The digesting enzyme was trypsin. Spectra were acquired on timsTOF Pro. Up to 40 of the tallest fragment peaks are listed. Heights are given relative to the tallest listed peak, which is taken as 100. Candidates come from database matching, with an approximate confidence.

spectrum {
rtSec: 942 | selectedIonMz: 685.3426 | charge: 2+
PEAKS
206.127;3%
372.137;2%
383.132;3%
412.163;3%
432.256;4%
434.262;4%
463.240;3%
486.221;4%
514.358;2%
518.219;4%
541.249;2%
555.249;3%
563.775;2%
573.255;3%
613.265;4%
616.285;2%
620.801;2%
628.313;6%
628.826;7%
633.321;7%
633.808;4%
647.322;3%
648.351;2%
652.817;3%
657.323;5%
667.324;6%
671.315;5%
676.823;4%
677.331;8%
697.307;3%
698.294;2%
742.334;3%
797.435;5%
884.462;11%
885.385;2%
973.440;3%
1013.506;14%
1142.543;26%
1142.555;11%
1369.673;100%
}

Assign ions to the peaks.
432.256 is y3 +KER, 797.435 is y6 +LHD, 884.462 is y7 +S, 1013.506 is y8 +E, 1142.543 is y9 +E, 628.313 is y10++ +L, 486.221 is b4, 573.255 is b5 +S, 667.324 is y5-NH3, 555.249 is b5-H2O, 676.823 is parent-NH3++, 1369.673 is parent

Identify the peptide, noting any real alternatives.
NLEESLHDKER
Probability correct: 99%